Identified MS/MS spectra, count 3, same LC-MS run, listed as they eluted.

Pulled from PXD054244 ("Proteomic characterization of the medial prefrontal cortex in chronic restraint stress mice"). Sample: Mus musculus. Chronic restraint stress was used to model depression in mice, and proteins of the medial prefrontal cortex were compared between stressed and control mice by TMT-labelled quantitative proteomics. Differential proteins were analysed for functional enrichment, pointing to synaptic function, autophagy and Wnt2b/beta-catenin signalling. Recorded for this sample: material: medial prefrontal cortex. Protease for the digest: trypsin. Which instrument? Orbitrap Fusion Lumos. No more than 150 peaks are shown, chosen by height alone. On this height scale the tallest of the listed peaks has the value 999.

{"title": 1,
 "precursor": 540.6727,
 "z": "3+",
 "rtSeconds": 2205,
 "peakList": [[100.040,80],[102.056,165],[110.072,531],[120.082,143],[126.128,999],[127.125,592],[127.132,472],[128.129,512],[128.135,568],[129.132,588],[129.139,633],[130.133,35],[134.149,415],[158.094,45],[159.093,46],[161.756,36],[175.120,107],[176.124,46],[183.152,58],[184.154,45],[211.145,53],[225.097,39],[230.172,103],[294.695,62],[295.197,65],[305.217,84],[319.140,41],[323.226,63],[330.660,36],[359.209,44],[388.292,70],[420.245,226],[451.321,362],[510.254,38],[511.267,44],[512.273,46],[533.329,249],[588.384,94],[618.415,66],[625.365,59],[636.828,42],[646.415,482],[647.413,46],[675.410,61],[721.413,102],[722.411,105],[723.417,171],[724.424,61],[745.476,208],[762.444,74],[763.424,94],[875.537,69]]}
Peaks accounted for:
110.072  imm H
126.128  reporter
127.125  reporter
127.132  reporter
128.129  reporter
128.135  reporter
129.132  reporter
129.139  reporter
130.133  reporter
134.149  reporter
294.695  y2^2+
305.217  cleaved tag
420.245  b1
451.321  y1
533.329  b2
588.384  y2
618.415  a3
646.415  b3
647.413  b3 M+1
675.410  y3
745.476  b4
762.444  y4
875.537  y5
Assignment: [+304.2071]-DILVLSSHK[+304.2071]
Chance of being right: 99%
Modifications: a TMTpro tag on the N-terminus and a TMTpro tag on K9
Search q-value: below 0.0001

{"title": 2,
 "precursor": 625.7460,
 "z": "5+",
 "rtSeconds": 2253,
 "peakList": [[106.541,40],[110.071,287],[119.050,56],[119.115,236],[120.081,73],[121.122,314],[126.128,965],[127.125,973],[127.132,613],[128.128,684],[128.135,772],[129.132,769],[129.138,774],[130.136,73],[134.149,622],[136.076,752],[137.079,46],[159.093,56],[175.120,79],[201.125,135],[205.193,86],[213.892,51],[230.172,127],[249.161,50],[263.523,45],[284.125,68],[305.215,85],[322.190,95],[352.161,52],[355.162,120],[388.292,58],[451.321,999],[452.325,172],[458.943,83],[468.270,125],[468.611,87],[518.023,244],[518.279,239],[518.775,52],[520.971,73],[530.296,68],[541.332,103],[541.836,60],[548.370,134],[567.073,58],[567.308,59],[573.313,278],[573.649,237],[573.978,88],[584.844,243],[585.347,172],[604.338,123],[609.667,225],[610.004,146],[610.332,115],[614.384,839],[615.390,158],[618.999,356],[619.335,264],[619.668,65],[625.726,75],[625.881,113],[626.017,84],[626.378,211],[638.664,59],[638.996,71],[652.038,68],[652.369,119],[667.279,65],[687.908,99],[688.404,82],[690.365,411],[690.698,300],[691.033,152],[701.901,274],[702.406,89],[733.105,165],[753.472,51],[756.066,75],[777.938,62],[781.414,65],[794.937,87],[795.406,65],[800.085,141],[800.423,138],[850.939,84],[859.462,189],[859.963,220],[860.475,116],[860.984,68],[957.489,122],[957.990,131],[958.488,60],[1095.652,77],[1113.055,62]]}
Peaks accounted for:
110.071  imm H
126.128  reporter
127.125  reporter
127.132  reporter
128.128  reporter
128.135  reporter
129.132  reporter
129.138  reporter
130.136  reporter
134.149  reporter
136.076  imm Y
137.079  imm Y M+1
159.093  imm W
305.215  cleaved tag
352.161  int. HVD
451.321  y1
452.325  y1 M+1
468.270  b7^3+
530.296  b8^3+
541.332  b4^2+
541.836  b4^2+ M+1
573.313  b9^3+
573.649  b9^3+ M+1
584.844  b5^2+
585.347  b5^2+ M+1
614.384  y2
615.390  y2 M+1
618.999  b10^3+
619.335  b10^3+ M+1
619.668  b10^3+ M+2
690.365  b12^3+
690.698  b12^3+ M+1
691.033  b12^3+ M+2
701.901  b7^2+
702.406  b7^2+ M+1
794.937  b8^2+
800.085  b15^3+
800.423  b15^3+ M+1
850.939  b9-NH3^2+
859.462  b9^2+
859.963  b9^2+ M+1
Assignment: [+304.2071]-TK[+304.2071]ENSPHWEHVDLTDIYK[+304.2071]
Chance of being right: 99%
Modifications: a TMTpro tag on the N-terminus, a TMTpro tag on K2 and a TMTpro tag on K18
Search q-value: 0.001

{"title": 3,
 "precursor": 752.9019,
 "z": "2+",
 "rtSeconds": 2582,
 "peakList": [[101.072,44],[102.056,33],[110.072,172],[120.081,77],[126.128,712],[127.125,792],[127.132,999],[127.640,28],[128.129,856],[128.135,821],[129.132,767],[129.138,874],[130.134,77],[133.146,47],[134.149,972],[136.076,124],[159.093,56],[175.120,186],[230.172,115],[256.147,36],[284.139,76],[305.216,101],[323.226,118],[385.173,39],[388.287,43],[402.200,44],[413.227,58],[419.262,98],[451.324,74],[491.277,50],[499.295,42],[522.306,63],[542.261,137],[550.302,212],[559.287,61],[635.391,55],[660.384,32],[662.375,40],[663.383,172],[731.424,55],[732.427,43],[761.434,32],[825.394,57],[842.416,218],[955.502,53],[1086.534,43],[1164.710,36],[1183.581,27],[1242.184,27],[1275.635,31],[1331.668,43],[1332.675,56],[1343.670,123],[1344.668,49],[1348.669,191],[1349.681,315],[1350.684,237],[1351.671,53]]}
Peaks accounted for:
102.056  imm E
126.128  reporter
127.125  reporter
127.132  reporter
128.129  reporter
128.135  reporter
129.132  reporter
129.138  reporter
130.134  reporter
133.146  reporter
134.149  reporter
159.093  imm W
175.120  y1
305.216  cleaved tag
385.173  int. PASE
419.262  b1
522.306  a2
542.261  y5-NH3
550.302  b2
559.287  y5
635.391  a3
663.383  b3
825.394  y7-NH3
842.416  y7
955.502  y8
1086.534  y9
Assignment: [+304.2071]-NMIPWPASER
Chance of being right: 99%
Modifications: a TMTpro tag on the N-terminus
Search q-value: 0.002